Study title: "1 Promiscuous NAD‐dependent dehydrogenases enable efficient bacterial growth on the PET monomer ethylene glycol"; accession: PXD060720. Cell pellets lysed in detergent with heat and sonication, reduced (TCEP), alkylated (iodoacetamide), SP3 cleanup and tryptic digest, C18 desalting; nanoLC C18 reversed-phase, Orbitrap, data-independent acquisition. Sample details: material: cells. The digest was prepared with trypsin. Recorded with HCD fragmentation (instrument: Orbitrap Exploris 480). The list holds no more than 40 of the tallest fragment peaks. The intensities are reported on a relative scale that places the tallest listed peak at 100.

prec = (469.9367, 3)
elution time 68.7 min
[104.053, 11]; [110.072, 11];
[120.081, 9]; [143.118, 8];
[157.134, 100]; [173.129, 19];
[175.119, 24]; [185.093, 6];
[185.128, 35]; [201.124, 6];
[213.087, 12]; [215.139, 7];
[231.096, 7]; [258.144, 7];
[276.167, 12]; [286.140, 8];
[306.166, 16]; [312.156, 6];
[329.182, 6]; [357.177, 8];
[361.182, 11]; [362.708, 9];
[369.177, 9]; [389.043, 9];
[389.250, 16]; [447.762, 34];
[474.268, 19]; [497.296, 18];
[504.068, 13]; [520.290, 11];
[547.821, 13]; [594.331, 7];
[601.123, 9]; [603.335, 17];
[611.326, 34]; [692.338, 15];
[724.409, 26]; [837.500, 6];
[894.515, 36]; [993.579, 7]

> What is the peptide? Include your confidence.
ALETVGLLHLADR - 99%

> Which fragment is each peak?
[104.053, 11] ?; [110.072, 11] imm H;
[120.081, 9] ?; [143.118, 8] ?;
[157.134, 100] a2; [173.129, 19] int. TV-CO;
[175.119, 24] y1; [185.093, 6] ?;
[185.128, 35] b2; [201.124, 6] int. TV;
[213.087, 12] int. ET-H2O; [215.139, 7] ?;
[231.096, 7] int. ET; [258.144, 7] int. TVG;
[276.167, 12] ?; [286.140, 8] ?;
[306.166, 16] y5(2+); [312.156, 6] ?;
[329.182, 6] ?; [357.177, 8] ?;
[361.182, 11] y3; [362.708, 9] y6(2+);
[369.177, 9] ?; [389.043, 9] ?;
[389.250, 16] ?; [447.762, 34] y8(2+);
[474.268, 19] y4; [497.296, 18] y9(2+);
[504.068, 13] ?; [520.290, 11] ?;
[547.821, 13] y10(2+); [594.331, 7] ?;
[601.123, 9] ?; [603.335, 17] y11-H2O(2+);
[611.326, 34] y5; [692.338, 15] ?;
[724.409, 26] y6; [837.500, 6] y7;
[894.515, 36] y8; [993.579, 7] y9

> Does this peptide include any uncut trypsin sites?
None present.

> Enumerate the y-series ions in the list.
y1, y3, y4, y5, y6, y7, y8, y9 and y10.

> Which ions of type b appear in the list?
b2.

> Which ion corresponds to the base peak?
m/z: 157.134 | Ion: a2 | Description: the first 2 residues (AL), charge 1+, minus CO